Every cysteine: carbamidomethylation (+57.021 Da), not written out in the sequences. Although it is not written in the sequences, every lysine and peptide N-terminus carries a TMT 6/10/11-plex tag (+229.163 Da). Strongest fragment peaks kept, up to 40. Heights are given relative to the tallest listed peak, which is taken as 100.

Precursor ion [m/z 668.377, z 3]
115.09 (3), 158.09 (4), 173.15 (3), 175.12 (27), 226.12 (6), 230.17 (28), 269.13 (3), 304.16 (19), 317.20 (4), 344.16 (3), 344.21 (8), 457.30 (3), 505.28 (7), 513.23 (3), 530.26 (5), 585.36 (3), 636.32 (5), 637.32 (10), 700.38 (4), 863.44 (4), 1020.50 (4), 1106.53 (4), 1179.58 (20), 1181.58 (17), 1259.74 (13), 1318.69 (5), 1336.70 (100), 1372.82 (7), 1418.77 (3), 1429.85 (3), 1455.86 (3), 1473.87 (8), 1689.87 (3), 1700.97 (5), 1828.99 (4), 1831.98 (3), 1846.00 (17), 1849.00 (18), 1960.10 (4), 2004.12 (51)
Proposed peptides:
1. NLQSKTELTPEER (99%)
Molecular formula: C80[13C]8H149N21[15N]2O29 | Calculated mass: 2002.1101 Da | Intensity explained: 31% | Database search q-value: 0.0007 | Protein's organism: Homo sapiens | Measured neutral mass: 2002.109 Da
Matched peaks: y1 175.12, y2 304.16, y4 530.26, y10 1418.77, b1 344.21, b2 457.30, b3 585.36, b7 1259.74, b8 1372.82, b9 1473.87, y1-NH3 158.09, y4-NH3 513.23, b9-H2O 1455.86, intact tag 230.17

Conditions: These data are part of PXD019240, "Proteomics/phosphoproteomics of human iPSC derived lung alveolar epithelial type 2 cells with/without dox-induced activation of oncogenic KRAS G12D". Sample species: Homo sapiens. Experimental condition: strain: iPSC line with NKX2-1 GFP and SFTPC tdTomato reporters; material: iPSC-derived alveolar epithelial type 2 cells; genotype: doxycycline-inducible KRAS G12D in AAVS1; extract: whole proteome; tmt mix: doxycycline vs vehicle. Proteins were cut into peptides with trypsin. What were the spectra measured on? Q Exactive HF-X. Multiply charged fragments may be listed at their singly charged m/z, since the data were charge-deconvoluted.